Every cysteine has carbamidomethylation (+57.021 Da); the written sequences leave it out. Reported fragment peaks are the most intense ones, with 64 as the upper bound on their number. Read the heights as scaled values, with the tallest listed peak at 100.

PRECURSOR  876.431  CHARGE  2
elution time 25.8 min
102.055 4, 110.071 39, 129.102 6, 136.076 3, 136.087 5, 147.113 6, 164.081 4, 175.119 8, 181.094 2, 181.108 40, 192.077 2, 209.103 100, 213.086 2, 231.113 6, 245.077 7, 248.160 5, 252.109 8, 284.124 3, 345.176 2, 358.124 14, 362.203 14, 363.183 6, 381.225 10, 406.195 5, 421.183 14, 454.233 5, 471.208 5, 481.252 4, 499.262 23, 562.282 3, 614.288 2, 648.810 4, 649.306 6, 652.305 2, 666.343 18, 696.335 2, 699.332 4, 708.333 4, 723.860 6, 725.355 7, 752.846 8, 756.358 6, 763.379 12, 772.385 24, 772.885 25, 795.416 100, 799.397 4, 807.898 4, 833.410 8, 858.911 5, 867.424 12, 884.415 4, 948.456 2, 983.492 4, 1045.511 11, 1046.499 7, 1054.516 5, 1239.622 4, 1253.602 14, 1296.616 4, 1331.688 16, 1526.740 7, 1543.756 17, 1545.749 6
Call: HAPN[Deamidated]GRPFFIDHNTK
Certainty: near certain, 99%
Close rivals: none in contention
Modified residues: deamidation on N4
Molecular formula: C79H114N24O22
Cleavages seen: 9 of 14
Protein match: E3 ubiquitin-protein ligase NEDD4 (NEDD4, P46934)
Organism: Homo sapiens
Assignments:
* 147.113 = y(1)
* 248.160 = y(2)
* 362.203 = y(3)
* 499.262 = y(4)
* 614.288 = y(5)
* 1331.688 = y(11)
* 666.343 = y(11)++
* 723.860 = y(12)++
* 1543.756 = y(13)
* 772.385 = y(13)++
* 807.898 = y(14)++
* 209.103 = b(2)
* 421.183 = b(4)
* 1253.602 = b(11)
* 129.102 = y(1)-H2O
* 345.176 = y(3)-NH3
* 481.252 = y(4)-H2O
* 1526.740 = y(13)-NH3
* 763.379 = y(13)-H2O++
* 799.397 = y(14)-NH3++
* 181.108 = a(2)
* 867.424 = precursor-H2O++
* 213.086 = int. PN[Deamidated]
* 252.109 = int. HN
* 284.124 = int. APN[Deamidated]
* 110.071 = immonium H
* 772.885 = y(13)++ isotope

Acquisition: The specimen is from Homo sapiens. Sample details: run type: fraction series; strain: MHCC97H; material: cells; health: hepatocellular carcinoma; method: Q Exactive, data-dependent LC-MS/MS. The method of fragmentation was HCD.